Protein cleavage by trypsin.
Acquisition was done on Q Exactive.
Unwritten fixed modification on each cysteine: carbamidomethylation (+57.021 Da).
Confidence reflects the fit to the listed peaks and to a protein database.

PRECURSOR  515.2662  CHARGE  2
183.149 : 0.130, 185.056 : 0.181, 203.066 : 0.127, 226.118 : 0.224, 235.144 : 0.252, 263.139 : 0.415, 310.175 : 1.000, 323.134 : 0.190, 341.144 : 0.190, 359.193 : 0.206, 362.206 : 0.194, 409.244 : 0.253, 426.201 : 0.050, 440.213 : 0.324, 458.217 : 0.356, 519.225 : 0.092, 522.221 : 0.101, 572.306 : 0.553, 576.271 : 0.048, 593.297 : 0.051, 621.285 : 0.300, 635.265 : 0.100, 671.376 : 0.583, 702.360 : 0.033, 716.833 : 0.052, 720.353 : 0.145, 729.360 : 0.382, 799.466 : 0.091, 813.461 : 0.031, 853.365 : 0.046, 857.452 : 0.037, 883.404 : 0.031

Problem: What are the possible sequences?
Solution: DDKVYVYK 0.99

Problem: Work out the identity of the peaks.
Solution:
- 203.066: a2+
- 235.144: internal VY-CO
- 263.139: internal VY
- 310.175: y2+
- 341.144: b3-H2O+
- 362.206: internal VYV
- 409.244: y3+
- 426.201: internal YVY
- 440.213: b4-H2O+
- 458.217: b4+
- 572.306: y4+
- 621.285: b5+
- 671.376: y5+
- 720.353: b6+
- 799.466: y6+
- 883.404: b7+

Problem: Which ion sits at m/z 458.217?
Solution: The signal at m/z 458.217 is annotated b4+: the first 4 residues (DDKV), charge 1+.